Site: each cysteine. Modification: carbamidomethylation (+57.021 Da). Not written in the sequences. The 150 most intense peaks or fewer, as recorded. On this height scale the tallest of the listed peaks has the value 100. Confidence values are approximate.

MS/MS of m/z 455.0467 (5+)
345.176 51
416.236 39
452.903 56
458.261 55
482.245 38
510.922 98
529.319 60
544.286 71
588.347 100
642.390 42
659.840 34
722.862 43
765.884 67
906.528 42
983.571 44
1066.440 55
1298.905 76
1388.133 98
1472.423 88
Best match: TKDIALVSSHSAVMDKSTVGPK (90%)
Formula: C97H167N27O33S
Theoretical neutral mass: 2270.1940 Da
Precursor error: +1.4 ppm
Share of listed intensity explained: 44%
Precursor neutral mass: 2270.197 Da
Explained peaks:
y6	588.347
y8^2+ +DK	416.236
y13^3+	452.903
y15^2+ +SS	765.884
y15^3+	510.922
b3 +TKD	345.176
b4 +I	458.261
b6 +AL	642.390

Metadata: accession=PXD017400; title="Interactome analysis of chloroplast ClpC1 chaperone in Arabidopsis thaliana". The sample analysed here came from Arabidopsis thaliana. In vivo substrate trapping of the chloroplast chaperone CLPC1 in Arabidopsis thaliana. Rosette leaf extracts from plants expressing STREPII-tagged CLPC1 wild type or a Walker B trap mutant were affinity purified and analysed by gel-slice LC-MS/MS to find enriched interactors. Sample details: material: rosette leaf, StrepTactin affinity eluate. The protease used was trypsin. Instrument | Q Exactive.